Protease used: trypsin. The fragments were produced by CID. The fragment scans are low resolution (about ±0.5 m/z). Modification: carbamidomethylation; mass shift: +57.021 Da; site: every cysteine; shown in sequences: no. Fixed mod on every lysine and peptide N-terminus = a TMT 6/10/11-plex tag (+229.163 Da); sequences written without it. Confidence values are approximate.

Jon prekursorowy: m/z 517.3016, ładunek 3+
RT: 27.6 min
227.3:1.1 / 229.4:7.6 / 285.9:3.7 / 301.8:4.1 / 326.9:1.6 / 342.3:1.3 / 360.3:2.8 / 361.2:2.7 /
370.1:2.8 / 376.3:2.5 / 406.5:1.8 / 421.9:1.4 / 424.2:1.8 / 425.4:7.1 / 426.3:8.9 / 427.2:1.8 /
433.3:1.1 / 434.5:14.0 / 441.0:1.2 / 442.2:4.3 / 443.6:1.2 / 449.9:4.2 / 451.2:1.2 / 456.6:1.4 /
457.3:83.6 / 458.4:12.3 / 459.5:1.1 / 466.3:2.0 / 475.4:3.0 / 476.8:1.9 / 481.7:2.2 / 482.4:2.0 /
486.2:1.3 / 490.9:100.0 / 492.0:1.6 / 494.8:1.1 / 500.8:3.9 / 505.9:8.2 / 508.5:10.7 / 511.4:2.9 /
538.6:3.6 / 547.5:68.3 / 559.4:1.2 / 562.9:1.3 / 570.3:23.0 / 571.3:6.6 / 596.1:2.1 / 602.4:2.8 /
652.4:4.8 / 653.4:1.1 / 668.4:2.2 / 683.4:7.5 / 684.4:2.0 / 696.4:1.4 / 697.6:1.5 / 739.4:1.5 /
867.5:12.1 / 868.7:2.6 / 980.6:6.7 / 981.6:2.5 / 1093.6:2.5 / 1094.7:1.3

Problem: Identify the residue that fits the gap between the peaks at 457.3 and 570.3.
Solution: Difference 113.0, in line with leucine or isoleucine (L/I) (residue mass 113.1).

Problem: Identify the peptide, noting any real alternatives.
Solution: PVPESQLLPGQR (99%)

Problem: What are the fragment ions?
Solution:
ion	m/z
y3	360.3
b6-H2O++	425.4
b2	426.3
b2 M+1	427.2
b6++	434.5
y8++	449.9
y4	457.3
y4 M+1	458.4
b7++	490.9
p-H2O+++	511.4
b8++	547.5
y5	570.3
y5 M+1	571.3
b9++	596.1
b4	652.4
b4 M+1	653.4
y6	683.4
y6 M+1	684.4
b6	867.5
b6 M+1	868.7
b7	980.6
b7 M+1	981.6
b8	1093.6
b8 M+1	1094.7

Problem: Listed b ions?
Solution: b2, b4, b6, b7, b8 and b9.